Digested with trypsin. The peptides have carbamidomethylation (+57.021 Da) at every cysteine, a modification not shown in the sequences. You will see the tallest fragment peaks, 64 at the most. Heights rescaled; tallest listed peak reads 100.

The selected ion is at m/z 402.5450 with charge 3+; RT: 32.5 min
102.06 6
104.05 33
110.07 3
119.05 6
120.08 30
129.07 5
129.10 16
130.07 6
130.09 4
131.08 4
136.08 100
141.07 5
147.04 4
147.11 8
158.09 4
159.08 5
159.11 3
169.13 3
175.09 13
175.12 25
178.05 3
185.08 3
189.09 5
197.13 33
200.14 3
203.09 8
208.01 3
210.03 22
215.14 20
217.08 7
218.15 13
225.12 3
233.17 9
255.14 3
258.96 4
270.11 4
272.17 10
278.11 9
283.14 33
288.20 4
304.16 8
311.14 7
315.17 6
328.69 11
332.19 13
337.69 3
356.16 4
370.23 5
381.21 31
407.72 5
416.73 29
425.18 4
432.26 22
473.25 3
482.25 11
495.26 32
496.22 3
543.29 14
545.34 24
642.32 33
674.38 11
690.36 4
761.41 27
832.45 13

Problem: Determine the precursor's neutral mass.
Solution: It is 1204.613 Da, since (m/z − 1.00728) × 3 gives that value.

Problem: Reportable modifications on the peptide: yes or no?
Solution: No modification to report.

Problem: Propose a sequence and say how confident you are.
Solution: ELMASEIKER
Confidence in the match: very strong

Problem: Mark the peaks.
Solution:
102.06,a1
104.05,immonium M
158.09,y1-NH3
175.12,y1
215.14,a2
225.12,b2-H2O
304.16,y2
328.69,y5-H2O²⁺
337.69,y5²⁺
356.16,b3-H2O
381.21,y6²⁺
407.72,y7-H2O²⁺
416.73,y7²⁺
432.26,y3
473.25,y8-H2O²⁺
482.25,y8²⁺
545.34,y4
674.38,y5
761.41,y6
832.45,y7

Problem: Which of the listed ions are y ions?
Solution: y1, y2, y3, y4, y5, y6, y7 and y8.